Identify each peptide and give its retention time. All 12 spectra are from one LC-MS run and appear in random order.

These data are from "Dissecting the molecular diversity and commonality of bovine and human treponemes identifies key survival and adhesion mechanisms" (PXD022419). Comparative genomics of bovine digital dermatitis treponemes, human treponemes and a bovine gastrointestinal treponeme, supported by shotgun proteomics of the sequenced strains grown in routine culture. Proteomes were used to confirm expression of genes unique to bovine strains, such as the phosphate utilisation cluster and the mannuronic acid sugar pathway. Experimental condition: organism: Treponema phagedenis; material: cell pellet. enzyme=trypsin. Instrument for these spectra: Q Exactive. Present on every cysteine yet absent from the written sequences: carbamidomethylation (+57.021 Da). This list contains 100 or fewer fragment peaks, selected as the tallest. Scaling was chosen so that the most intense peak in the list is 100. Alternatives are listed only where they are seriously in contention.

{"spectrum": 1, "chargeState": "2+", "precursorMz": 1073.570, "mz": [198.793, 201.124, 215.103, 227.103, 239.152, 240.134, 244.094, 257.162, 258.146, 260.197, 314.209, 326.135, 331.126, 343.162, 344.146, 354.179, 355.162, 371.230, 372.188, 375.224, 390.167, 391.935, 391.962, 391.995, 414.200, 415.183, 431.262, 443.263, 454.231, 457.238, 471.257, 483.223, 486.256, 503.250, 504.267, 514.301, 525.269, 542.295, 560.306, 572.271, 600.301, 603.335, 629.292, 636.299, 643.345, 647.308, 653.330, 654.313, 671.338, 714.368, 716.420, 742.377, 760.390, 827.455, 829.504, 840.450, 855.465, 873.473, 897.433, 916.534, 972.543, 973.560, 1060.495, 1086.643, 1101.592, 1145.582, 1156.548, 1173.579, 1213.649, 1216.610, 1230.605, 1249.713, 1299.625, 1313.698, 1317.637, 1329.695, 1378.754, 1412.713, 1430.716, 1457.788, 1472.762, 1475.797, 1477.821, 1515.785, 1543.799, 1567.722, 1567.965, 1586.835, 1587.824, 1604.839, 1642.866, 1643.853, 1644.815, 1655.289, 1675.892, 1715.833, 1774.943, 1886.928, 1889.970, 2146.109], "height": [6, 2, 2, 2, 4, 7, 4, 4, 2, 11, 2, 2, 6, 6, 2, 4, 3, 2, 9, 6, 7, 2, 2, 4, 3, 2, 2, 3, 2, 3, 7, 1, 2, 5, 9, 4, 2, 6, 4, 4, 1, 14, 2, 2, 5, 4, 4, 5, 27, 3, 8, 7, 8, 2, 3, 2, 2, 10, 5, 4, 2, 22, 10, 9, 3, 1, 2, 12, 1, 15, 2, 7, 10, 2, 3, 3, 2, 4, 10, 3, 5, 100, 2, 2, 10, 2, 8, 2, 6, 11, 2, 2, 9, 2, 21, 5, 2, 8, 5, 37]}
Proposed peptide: KQDVAEPEYIGSLIVEDIK
Confidence: 99%
Lower-ranked matches: none close
Assignments:
201.124,int SL
215.103,int DV
227.103,int EP
239.152,b2-H2O
240.134,b2-NH3
244.094,int QD
257.162,b2
258.146,int IGS
260.197,y2
314.209,int SLI
326.135,int VED-H2O
343.162,int QDV
344.146,int VED
354.179,b3-H2O
355.162,b3-NH3
371.230,int IGSL
372.188,b3
375.224,y3
390.167,int PEY
414.200,int QDVA
415.183,int DVAE
443.263,a4
454.231,b4-NH3
471.257,b4
486.256,y4-H2O
503.250,int PEYI
504.267,y4
514.301,a5
525.269,b5-NH3
542.295,b5
603.335,y5
643.345,a6
647.308,int PEYIGS
653.330,b6-H2O
654.313,b6-NH3
671.338,b6
716.420,y6
829.504,y7
897.433,b8
916.534,y8
973.560,y9
1060.495,b9
1086.643,y10
1145.582,a10
1156.548,b10-NH3
1173.579,b10
1230.605,b11
1249.713,y11
1299.625,b12-H2O
1317.637,b12
1378.754,y12
1412.713,b13-H2O
1430.716,b13
1457.788,y13-H2O
1475.797,y13
1543.799,b14
1586.835,y14-H2O
1587.824,y14-NH3
1604.839,y14
1642.866,b15
1675.892,y15
1774.943,y16
1886.928,b17
1889.970,y17
tR = 66.0 min

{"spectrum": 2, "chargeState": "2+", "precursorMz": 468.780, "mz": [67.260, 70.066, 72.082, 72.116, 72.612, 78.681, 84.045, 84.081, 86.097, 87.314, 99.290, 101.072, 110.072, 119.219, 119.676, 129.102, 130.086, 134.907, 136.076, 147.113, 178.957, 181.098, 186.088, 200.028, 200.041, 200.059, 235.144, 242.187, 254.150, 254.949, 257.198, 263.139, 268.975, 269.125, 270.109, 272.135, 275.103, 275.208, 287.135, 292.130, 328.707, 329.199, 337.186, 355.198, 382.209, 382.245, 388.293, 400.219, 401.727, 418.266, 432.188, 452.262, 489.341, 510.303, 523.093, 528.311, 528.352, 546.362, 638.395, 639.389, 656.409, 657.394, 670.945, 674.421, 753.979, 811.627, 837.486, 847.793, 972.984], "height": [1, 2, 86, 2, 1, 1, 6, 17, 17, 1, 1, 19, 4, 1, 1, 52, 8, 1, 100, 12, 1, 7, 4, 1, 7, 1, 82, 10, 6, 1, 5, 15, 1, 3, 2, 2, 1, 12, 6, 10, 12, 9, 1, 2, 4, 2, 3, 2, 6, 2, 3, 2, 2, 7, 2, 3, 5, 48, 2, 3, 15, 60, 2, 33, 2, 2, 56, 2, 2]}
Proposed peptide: VYQGTLKK
Confidence: 99%
Lower-ranked matches: none close
Assignments:
72.082,imm(V)
84.045,imm(Q-NH3)
84.081,imm(K-NH3)
86.097,imm(L/I)
101.072,imm(Q)
129.102,y1-H2O
130.086,y1-NH3
136.076,imm(Y)
147.113,y1
186.088,int QG
235.144,a2
242.187,int LK
257.198,y2-H2O
263.139,b2
269.125,int QGT-H2O
275.208,y2
287.135,int QGT
292.130,int YQ
328.707,y6-H2O²⁺
329.199,y6-NH3²⁺
388.293,y3
400.219,int QGTL
489.341,y4
528.352,y5-H2O
546.362,y5
656.409,y6-H2O
657.394,y6-NH3
674.421,y6
837.486,y7
tR = 16.5 min

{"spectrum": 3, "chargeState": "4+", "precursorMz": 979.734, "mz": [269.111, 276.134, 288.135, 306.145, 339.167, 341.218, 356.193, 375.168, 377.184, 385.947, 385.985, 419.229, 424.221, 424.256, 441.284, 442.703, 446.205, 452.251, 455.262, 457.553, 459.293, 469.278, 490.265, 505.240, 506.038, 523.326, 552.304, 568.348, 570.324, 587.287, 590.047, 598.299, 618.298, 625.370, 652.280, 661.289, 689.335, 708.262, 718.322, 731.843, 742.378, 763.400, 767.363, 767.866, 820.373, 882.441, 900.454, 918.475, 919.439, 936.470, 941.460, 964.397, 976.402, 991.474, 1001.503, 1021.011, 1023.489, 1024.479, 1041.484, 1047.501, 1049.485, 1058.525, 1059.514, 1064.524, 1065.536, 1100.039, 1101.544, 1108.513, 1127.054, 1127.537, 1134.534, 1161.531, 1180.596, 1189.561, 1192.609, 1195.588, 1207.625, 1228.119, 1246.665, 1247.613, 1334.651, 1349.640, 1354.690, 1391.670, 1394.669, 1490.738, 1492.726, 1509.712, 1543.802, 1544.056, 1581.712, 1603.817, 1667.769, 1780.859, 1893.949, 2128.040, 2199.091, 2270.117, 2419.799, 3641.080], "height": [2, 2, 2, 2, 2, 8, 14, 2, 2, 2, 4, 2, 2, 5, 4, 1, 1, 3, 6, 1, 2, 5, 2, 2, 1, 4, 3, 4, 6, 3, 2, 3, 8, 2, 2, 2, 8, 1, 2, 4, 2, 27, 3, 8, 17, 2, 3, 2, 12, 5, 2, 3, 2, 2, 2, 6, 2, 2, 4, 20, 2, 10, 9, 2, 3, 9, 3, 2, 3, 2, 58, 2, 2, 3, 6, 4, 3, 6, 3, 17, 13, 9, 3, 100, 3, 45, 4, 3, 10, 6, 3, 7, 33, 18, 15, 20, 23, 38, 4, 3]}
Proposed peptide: IVQTQGDSETFQQALAASFLISADQAHGTHPNYLEK
Confidence: 99%
Lower-ranked matches: none close
Assignments:
288.135,int ASF-H2O
306.145,int ASF
341.218,b3
375.168,int PNY
377.184,int TFQ
419.229,int ASFL
424.256,b4-H2O
505.240,int TFQQ
552.304,y4
570.324,b5
598.299,y10²⁺
689.335,y12-NH3²⁺
742.378,b7
763.400,y6
882.441,y7-H2O
900.454,y7
1001.503,y8
1021.011,y18²⁺
1041.484,b10-H2O
1058.525,y9
1064.524,y19²⁺
1100.039,y20²⁺
1127.054,y21-NH3²⁺
1195.588,y10
1394.669,y12
1509.712,y13
1667.769,y15
1780.859,y16
1893.949,y17
2128.040,y19
2199.091,y20
2270.117,y21
tR = 69.6 min

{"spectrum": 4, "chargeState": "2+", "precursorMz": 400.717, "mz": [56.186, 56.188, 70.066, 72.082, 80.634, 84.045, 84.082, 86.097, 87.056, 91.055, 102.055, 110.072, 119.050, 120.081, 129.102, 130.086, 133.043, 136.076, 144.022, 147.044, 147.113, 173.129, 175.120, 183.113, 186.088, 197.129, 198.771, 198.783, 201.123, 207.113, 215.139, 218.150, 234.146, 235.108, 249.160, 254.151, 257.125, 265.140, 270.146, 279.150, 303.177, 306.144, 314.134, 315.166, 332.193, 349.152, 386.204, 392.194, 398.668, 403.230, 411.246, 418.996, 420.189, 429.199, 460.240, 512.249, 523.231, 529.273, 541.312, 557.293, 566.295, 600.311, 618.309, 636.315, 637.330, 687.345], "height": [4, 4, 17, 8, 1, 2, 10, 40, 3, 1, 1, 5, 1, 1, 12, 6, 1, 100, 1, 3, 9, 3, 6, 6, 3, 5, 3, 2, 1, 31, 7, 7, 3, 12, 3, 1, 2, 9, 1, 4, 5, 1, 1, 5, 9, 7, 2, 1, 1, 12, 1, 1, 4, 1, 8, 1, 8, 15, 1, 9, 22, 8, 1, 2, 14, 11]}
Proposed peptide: LSAPEQR
Confidence: 98%
Lower-ranked matches: none close
Assignments:
70.066,imm(P)
84.045,imm(E-H2O)
86.097,imm(L/I)
102.055,imm(E)
173.129,a2
175.120,y1
183.113,b2-H2O
201.123,b2
254.151,b3-H2O
265.140,y4²⁺
303.177,y2
512.249,y4-NH3
529.273,y4
600.311,y5
687.345,y6
tR = 19.8 min

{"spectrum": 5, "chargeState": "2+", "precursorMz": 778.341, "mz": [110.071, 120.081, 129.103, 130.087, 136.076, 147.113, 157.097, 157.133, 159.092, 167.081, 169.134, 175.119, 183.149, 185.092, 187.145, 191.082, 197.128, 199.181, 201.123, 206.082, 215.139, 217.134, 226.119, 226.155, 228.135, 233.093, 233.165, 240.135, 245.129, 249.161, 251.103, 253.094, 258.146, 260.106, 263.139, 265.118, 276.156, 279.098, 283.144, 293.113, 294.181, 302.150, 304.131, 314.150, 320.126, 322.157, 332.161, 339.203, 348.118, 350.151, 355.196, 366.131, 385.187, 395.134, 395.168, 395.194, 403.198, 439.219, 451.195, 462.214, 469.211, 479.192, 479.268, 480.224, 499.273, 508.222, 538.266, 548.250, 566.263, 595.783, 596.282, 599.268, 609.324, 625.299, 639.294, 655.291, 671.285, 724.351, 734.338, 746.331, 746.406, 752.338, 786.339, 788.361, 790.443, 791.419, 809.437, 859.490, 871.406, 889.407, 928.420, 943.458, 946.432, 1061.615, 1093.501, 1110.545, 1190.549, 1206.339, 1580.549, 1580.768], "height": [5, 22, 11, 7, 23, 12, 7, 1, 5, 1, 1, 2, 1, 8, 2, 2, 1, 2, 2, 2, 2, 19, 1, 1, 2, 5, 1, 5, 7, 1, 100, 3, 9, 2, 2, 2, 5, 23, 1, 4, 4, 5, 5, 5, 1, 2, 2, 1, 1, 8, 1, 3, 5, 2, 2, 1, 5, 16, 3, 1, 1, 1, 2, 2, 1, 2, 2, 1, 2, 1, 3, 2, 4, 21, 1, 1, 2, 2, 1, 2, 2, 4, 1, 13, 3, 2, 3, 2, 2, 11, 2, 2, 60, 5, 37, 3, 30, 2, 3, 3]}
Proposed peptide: DYSPFGTYWYEK
Confidence: 99%
Lower-ranked matches: none close
Assignments:
120.081,imm(F)
129.103,y1-H2O
130.087,y1-NH3
136.076,imm(Y)
147.113,y1
157.097,int SP-CO
159.092,imm(W)
167.081,int SP-H2O
185.092,int SP
217.134,int PF-CO
245.129,int PF
251.103,a2
258.146,y2-H2O
265.118,int TY
276.156,y2
279.098,b2
293.113,int YE
302.150,int PFG
314.150,int SPF-H2O
322.157,int YW-CO
332.161,int SPF
348.118,b3-H2O
350.151,int YW
366.131,b3
403.198,int PFGT
439.219,y3
451.195,int TYW
469.211,int FGTY
479.192,int WYE
508.222,int GTYW
566.263,int PFGTY
595.783,y9²⁺
625.299,y4
639.294,y10²⁺
752.338,int PFGTYW
788.361,y5
871.406,y6-H2O
889.407,y6
928.420,y7-H2O
946.432,y7
1093.501,y8
1190.549,y9
tR = 66.5 min

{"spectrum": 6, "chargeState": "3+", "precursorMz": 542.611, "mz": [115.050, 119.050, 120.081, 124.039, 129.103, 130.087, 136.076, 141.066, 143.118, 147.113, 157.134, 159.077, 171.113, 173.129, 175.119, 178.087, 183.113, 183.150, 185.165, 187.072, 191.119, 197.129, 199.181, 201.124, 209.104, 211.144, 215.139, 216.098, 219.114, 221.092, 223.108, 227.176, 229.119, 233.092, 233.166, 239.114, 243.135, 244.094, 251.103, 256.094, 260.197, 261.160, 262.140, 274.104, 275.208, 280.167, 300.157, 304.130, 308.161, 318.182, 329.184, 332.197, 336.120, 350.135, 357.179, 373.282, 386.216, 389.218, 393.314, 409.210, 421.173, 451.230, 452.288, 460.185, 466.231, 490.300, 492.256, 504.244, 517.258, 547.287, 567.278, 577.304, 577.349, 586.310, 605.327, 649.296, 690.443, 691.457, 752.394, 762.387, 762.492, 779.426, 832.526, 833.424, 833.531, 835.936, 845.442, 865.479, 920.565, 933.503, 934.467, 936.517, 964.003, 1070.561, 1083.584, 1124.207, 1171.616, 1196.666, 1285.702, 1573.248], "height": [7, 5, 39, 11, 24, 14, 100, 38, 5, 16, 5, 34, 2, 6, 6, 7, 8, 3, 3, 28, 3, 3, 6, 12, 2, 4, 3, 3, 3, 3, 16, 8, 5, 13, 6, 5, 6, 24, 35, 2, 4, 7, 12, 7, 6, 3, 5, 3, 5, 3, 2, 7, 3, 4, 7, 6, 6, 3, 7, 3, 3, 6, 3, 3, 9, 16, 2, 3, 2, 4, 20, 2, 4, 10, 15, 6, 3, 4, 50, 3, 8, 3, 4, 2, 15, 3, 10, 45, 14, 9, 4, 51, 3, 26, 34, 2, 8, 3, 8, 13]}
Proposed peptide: GEGGELFALFDSQKK
Confidence: 99%
Lower-ranked matches: none close
Assignments:
120.081,imm(F)
129.103,y1-H2O
130.087,y1-NH3
147.113,y1
159.077,a2
187.072,b2
216.098,a3
244.094,b3
275.208,y2
300.157,int GEL
332.197,int LFA
350.135,int FDS
357.179,int GGEL
490.300,y4
605.327,y5
752.394,y6
865.479,y7
936.517,y8
1083.584,y9
1196.666,y10
Likely co-fragmented peptide: GAPLIQITALNCVEK/3 at m/z 542.97, with b5 452.288, y5 649.296, y6 762.387, y7 833.424, y8 934.467
tR = 59.7 min

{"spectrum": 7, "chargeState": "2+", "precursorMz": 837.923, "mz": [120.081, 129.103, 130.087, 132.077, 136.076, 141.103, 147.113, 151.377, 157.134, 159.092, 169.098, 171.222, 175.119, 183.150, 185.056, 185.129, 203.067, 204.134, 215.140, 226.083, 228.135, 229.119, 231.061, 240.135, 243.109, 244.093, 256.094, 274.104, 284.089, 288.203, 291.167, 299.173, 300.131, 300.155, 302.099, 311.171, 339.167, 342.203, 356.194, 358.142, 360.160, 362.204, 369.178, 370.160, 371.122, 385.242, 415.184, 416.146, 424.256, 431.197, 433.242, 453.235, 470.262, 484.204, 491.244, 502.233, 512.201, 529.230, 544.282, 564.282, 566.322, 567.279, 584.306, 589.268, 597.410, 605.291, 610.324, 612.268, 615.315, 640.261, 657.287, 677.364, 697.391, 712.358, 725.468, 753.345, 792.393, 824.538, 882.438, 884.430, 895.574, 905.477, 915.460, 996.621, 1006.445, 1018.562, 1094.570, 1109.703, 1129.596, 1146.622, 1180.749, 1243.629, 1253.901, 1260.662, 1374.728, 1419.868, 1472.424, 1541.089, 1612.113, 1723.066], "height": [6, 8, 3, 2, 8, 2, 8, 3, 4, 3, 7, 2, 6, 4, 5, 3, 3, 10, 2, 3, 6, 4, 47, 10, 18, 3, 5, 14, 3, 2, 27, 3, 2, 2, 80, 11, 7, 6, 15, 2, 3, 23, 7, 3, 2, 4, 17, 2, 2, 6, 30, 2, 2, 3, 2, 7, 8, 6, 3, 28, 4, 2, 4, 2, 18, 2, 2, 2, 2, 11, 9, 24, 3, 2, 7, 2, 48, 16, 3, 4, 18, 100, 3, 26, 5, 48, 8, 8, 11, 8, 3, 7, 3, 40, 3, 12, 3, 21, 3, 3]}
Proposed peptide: DDALNQIIDLMAASGK
Confidence: 99%
Lower-ranked matches: none close
Assignments:
129.103,y1-H2O
130.087,y1-NH3
147.113,y1
157.134,int AL-CO
185.129,int AL
203.067,a2
204.134,y2
228.135,int LN
229.119,int ID
231.061,b2
243.109,int NQ
274.104,a3
284.089,b3-H2O
291.167,y3
299.173,int ALN
300.155,int DAL
302.099,b3
342.203,int IID
356.194,int LNQ
360.160,int DLM
362.204,y4
415.184,b4
431.197,int DLMA
433.242,y5
470.262,int QIID
512.201,b5-NH3
529.230,b5
564.282,y6
640.261,b6-NH3
657.287,b6
677.364,y7
753.345,b7-NH3
792.393,y8
905.477,y9
1018.562,y10
1129.596,y11-NH3
1146.622,y11
1243.629,y12-NH3
1260.662,y12
Likely co-fragmented peptide: QGNIIDGWPIPAAAITAVQPLVIR/3 at m/z 838.48, with y1 175.119, y2 288.203, b3 300.131, y5 597.410, y6 725.468, y7 824.538, b8 884.430, y8 895.574, y9 996.621, b10 1094.570, y10 1109.703, y11 1180.749, y14 1419.868
tR = 86.2 min

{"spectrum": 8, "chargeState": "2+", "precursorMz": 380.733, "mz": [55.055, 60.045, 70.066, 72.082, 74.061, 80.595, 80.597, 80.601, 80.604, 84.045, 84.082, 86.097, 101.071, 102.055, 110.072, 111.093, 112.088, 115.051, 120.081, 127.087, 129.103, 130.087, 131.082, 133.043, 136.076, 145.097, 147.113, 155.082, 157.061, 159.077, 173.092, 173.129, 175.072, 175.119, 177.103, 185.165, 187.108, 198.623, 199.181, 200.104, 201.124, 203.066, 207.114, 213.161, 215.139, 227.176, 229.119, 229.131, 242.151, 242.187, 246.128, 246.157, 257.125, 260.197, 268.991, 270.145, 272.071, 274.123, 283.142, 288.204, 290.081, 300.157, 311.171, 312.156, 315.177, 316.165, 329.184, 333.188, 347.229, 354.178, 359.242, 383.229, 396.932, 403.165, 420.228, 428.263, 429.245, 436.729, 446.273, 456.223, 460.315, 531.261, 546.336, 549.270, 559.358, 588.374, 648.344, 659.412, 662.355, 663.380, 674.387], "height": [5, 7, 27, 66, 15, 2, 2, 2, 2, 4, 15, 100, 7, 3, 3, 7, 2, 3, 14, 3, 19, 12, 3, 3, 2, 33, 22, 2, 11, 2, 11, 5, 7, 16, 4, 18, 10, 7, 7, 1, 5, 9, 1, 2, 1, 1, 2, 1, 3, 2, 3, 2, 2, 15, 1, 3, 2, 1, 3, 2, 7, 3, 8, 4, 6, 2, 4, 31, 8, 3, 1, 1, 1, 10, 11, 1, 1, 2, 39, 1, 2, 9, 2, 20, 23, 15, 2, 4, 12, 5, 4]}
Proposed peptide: TAGAISLK
Confidence: 99%
Lower-ranked matches: none close
Assignments:
60.045,imm(S)
74.061,a1
84.082,imm(K-NH3)
86.097,imm(L/I)
129.103,y1-H2O
130.087,y1-NH3
145.097,a2
147.113,y1
155.082,b2-H2O
173.092,b2
200.104,int AGA
242.151,int GAI
242.187,y2-H2O
260.197,y2
283.142,b4-H2O
329.184,int GAIS
347.229,y3
460.315,y4
588.374,y6
659.412,y7
tR = 27.6 min

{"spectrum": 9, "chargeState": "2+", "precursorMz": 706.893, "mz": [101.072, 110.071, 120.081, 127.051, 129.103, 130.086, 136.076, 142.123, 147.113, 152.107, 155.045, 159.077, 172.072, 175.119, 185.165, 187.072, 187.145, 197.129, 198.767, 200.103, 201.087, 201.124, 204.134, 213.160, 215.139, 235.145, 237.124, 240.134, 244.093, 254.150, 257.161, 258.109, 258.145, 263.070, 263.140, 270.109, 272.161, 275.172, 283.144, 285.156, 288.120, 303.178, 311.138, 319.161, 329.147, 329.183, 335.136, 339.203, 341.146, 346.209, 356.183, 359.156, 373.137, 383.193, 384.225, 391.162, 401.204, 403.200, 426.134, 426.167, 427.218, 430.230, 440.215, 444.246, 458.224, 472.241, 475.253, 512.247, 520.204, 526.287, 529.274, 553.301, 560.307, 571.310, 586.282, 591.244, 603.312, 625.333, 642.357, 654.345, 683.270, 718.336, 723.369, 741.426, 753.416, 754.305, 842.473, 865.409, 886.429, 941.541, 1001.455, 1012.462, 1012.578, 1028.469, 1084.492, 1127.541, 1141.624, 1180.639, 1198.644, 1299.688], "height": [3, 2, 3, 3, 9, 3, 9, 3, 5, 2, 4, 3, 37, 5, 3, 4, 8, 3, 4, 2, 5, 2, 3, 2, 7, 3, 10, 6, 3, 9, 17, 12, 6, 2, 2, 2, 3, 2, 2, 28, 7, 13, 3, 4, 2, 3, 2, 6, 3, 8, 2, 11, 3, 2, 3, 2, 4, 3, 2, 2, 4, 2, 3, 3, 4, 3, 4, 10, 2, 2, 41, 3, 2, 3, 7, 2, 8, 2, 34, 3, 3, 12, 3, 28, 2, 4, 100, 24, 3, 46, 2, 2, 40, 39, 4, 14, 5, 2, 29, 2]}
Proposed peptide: LTGEAVTVLPEQR
Confidence: 99%
Lower-ranked matches: none close
Assignments:
101.072,imm(Q)
159.077,int TG
175.119,y1
185.165,int VL-CO
187.072,int GE
187.145,a2
197.129,b2-H2O
201.087,int EA
201.124,int VT
213.160,int VL
215.139,b2
254.150,b3-H2O
258.109,int EQ
270.109,int TGE-H2O
272.161,b3
288.120,int TGE
303.178,y2
359.156,int TGEA
383.193,b4-H2O
401.204,b4
444.246,a5
472.241,b5
512.247,y4-NH3
529.274,y4
553.301,b6-H2O
571.310,b6
625.333,y5-NH3
642.357,y5
654.345,b7-H2O
741.426,y6
753.416,b8-H2O
842.473,y7
941.541,y8
1012.578,y9
1141.624,y10
1180.639,y11-H2O
1198.644,y11
1299.688,y12
Likely co-fragmented peptide: GNIVYFDQEAQK/2 at m/z 706.35, with y1 147.113, b2 172.072, y2 275.172, b3 285.156, y3 346.209, b4 384.225, y4 475.253, y5 603.312, y6 718.336, y7 865.409, y8 1028.469, y9 1127.541
tR = 43.3 min

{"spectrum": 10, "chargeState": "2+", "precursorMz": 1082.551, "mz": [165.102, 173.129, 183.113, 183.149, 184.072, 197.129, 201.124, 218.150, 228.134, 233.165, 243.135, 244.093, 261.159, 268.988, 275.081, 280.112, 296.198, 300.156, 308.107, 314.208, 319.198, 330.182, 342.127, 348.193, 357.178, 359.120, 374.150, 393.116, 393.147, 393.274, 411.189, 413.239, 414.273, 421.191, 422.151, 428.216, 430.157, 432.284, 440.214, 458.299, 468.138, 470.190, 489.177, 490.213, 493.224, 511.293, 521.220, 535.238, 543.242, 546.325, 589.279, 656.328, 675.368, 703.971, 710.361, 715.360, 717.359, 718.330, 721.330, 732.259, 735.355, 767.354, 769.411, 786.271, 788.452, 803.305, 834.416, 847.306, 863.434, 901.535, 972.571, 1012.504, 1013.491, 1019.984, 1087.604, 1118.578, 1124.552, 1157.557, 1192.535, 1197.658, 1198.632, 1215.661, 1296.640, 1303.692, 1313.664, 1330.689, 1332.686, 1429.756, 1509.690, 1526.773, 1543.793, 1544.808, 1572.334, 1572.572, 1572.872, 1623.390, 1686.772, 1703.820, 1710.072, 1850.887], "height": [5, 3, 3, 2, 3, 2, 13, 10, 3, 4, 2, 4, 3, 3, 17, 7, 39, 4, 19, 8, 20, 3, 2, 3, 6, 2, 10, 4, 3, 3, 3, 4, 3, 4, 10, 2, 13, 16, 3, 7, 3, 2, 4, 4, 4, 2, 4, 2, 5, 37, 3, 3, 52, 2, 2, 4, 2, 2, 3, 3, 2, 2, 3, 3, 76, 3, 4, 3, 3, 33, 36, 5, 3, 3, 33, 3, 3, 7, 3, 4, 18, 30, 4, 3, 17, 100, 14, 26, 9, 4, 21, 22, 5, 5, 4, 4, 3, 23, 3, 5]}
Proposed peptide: LSLFCNVDQDAIIENLTAK
Confidence: 99%
Lower-ranked matches: none close
Assignments:
173.129,a2
183.113,b2-H2O
201.124,b2
218.150,y2
228.134,int NL
233.165,int LF-CO
243.135,int IE
244.093,int DQ
261.159,int LF
275.081,int CN
280.112,int FC-CO
296.198,b3-H2O
300.156,int DAI
308.107,int FC
314.208,b3
319.198,y3
330.182,int SLF-H2O
348.193,int SLF
357.178,int IEN
359.120,int DQD
374.150,int CNV
413.239,int DAII
414.273,y4-H2O
421.191,int LFC
422.151,int FCN
428.216,int QDAI
430.157,int DQDA
432.284,y4
489.177,int CNVD
521.220,int FCNV
535.238,int LFCN
546.325,y5
675.368,y6
718.330,b6-NH3
735.355,b6
788.452,y7
834.416,b7
901.535,y8
972.571,y9
1087.604,y10
1192.535,b10
1197.658,y11-H2O
1198.632,y11-NH3
1215.661,y11
1313.664,y12-NH3
1330.689,y12
1429.756,y13
1526.773,y14-NH3
1543.793,y14
1544.808,y14 M+1
1703.820,y15
1850.887,y16
tR = 75.0 min

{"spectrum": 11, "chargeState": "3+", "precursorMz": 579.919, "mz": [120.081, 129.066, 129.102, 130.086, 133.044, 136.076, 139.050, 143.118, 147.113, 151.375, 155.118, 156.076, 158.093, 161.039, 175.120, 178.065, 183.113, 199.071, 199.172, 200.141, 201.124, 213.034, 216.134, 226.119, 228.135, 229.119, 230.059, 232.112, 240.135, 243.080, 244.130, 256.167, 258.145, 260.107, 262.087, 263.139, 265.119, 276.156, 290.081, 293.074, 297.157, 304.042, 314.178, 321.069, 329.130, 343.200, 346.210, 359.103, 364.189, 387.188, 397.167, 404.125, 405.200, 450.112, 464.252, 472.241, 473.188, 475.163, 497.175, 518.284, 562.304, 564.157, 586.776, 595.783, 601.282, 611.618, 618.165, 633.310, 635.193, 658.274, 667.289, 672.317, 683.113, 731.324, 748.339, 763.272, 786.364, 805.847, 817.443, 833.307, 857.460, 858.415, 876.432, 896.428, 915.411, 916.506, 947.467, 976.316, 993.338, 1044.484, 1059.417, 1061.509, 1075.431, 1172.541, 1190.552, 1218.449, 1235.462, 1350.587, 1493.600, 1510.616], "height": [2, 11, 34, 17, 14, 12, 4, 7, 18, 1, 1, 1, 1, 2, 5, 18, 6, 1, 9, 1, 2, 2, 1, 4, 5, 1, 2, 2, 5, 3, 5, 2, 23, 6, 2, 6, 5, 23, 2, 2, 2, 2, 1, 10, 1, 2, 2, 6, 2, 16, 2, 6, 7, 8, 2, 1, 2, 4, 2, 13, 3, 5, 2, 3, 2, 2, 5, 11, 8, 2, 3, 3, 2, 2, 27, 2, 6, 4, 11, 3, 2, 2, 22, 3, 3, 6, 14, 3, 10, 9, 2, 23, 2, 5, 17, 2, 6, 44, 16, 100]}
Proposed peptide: GAVCCENAKDDIEEK
Confidence: 99%
Lower-ranked matches: none close
Assignments:
129.066,b2
129.102,y1-H2O
130.086,y1-NH3
133.044,imm(C(cam))
147.113,y1
200.141,a3
201.124,int DI-CO
216.134,int KD-CO
228.135,b3
229.119,int DI
232.112,int VC-CO
244.130,int KD
258.145,y2-H2O
260.107,int VC
262.087,int CE-CO
276.156,y2
290.081,int CE
293.074,int CC-CO
321.069,int CC
387.188,y3-H2O
404.125,int CEN
405.200,y3
450.112,int CCE
472.241,int KDDI
473.188,int DDIE
475.163,int CENA
518.284,y4
564.157,int CCEN
586.776,y10-H2O²⁺
595.783,y10²⁺
633.310,y5
658.274,b12-H2O²⁺
748.339,y6
858.415,y7-H2O
876.432,y7
947.467,y8
1044.484,y9-NH3
1061.509,y9
1172.541,y10-H2O
1190.552,y10
1350.587,y11
1493.600,y12-NH3
1510.616,y12
tR = 24.4 min

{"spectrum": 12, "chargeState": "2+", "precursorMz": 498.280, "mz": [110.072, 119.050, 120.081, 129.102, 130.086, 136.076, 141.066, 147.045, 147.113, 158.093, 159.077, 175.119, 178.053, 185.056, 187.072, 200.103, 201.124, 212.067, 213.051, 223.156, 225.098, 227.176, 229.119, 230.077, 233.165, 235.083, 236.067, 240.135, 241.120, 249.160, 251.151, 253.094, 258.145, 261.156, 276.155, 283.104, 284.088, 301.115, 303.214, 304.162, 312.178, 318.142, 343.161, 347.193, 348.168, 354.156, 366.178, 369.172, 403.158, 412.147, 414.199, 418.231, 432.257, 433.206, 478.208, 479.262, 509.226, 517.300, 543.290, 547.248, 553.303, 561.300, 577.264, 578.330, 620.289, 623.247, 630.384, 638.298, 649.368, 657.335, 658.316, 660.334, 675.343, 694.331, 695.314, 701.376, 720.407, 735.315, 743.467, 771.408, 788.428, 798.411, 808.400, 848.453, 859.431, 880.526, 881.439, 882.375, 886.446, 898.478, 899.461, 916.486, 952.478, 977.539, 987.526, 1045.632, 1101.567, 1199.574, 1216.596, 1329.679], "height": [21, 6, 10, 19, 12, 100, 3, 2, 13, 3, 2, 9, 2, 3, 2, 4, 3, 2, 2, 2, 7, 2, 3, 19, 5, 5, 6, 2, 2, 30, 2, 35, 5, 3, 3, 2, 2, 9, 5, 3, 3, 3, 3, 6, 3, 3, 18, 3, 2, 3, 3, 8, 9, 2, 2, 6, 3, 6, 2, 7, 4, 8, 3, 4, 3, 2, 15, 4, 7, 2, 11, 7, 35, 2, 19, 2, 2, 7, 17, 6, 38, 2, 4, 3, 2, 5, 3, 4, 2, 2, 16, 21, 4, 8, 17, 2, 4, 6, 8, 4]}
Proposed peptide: DHLLVAAEK
Confidence: 99%
Lower-ranked matches: none close
Assignments:
110.072,imm(H)
129.102,y1-H2O
130.086,y1-NH3
147.113,y1
225.098,a2
235.083,b2-H2O
240.135,b4²⁺
253.094,b2
258.145,y2-H2O
276.155,y2
347.193,y3
348.168,b3-H2O
366.178,b3
418.231,y4
432.257,y8-NH3²⁺
479.262,b4
517.300,y5
578.330,b5
630.384,y6
649.368,b6
720.407,b7
743.467,y7
880.526,y8
Likely co-fragmented peptide: YLDNAQLNEERK/3 at m/z 498.25, with y2 303.214, y4 561.300, b5 577.264, y5 675.343, y6 788.428, y7 916.486, y8 987.526, y9 1101.567, y10 1216.596, y11 1329.679
tR = 27.3 min